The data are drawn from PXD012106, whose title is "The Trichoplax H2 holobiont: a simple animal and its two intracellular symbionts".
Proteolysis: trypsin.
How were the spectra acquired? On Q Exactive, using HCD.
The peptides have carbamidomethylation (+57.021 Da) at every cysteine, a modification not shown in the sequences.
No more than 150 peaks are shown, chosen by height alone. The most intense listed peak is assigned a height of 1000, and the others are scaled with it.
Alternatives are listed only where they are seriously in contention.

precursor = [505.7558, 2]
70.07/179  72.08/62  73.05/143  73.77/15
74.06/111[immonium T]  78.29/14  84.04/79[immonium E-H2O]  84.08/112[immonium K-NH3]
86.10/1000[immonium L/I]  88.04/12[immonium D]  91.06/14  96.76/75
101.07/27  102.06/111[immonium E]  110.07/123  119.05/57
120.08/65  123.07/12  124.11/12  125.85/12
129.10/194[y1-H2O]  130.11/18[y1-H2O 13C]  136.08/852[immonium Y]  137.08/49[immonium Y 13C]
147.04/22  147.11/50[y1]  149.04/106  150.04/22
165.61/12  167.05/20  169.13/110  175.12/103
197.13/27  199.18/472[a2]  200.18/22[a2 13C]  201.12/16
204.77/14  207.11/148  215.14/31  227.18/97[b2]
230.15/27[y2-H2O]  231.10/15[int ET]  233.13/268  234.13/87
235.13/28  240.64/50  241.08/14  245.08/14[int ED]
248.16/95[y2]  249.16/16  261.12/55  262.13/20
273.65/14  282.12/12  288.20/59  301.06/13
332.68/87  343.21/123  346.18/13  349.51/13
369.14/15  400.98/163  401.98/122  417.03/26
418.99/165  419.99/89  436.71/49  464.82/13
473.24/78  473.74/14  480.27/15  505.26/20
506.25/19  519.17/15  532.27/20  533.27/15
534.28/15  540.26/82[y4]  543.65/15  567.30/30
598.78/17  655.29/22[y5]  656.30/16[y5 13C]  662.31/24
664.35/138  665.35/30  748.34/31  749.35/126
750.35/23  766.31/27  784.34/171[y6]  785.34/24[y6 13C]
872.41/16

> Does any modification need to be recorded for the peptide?
Modifications to report: none.

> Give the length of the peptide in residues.
8 residues long.

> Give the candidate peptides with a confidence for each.
LIEDYETK (98%)